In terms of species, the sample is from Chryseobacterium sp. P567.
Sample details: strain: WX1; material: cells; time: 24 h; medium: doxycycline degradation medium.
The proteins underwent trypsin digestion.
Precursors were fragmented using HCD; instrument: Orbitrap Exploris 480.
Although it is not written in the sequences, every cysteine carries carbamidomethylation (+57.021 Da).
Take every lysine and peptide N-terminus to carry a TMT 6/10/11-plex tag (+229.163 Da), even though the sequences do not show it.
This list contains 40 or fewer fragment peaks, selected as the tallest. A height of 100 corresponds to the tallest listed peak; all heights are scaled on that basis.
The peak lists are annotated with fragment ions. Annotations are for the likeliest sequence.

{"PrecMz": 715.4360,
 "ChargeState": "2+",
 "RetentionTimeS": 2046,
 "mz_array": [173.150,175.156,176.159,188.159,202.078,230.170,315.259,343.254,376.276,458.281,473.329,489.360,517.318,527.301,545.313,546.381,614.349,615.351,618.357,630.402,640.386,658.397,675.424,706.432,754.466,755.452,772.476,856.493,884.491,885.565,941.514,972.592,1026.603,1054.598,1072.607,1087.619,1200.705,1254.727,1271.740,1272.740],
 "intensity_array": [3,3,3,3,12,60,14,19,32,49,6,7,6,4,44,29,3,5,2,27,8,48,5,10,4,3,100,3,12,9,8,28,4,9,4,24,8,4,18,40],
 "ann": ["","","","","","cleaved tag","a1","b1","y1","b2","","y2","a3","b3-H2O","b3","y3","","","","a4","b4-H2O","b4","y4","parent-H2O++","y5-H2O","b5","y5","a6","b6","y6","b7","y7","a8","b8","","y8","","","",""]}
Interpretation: IDSLPEGLK
Match confidence: confident
PTMs: only the fixed ones
Monoisotopic mass: 1428.8594 Da
Matched intensity: 83%
Backbone bonds with an ion: 8 of 8
Protein match: DNA mismatch repair protein MutL (mutL, A0A411DSD6)
Residues: 507-515
Neutral mass: 1428.857 Da
Residues the ladder does not order: none